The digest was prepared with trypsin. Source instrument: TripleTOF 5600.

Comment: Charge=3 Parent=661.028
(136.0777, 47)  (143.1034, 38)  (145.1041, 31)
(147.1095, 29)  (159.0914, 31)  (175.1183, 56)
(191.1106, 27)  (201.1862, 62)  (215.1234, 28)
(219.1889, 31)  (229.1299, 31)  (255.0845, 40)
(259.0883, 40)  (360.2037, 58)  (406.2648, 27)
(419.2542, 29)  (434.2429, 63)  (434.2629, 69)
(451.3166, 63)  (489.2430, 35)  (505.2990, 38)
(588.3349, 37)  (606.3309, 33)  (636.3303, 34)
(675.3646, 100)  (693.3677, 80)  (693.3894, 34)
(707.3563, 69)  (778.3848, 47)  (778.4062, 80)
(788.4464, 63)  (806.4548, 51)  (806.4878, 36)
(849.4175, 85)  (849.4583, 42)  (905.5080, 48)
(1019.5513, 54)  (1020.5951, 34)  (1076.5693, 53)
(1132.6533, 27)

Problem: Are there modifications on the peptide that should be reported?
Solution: Yes. Reportable: an iTRAQ 8-plex tag on the N-terminus.

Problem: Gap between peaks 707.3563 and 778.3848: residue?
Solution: The peaks are 71.0285 apart, matching alanine (A) with residue mass 71.0371.

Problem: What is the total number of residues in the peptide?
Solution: Its length is 16 residues.

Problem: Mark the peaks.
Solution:
ion	m/z
y1	175.1183
y3	360.2037
y4	489.2430
y6	707.3563
y7	778.3848
y8	849.4175
y10	1076.5693
b1	434.2629
b2	505.2990
b3	606.3309
b4	693.3677
b5	806.4548
b6	905.5080
b7	1019.5513
b8	1132.6533
y2-NH3	229.1299
y12-NH3^2	636.3303
b3-H2O	588.3349
b4-H2O	675.3646
b5-H2O	788.4464
a1	406.2648

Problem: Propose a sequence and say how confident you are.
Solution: (+304.21)-EATSIVNLAAAFENAR
Assignment confidence: 99%
Alternatives: -

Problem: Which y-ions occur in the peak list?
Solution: y1, y3, y4, y6, y7, y8 and y10.

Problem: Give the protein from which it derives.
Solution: Serine aminopeptidase S33 domain-containing protein (Ahy_B01g054972, A0A445AUQ1), residues 78 to 93; the same sequence is also encoded elsewhere (other genes: 1).

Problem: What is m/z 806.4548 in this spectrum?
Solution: At m/z 806.4548: b5, corresponding to the first 5 residues (EATSI), charge 1+.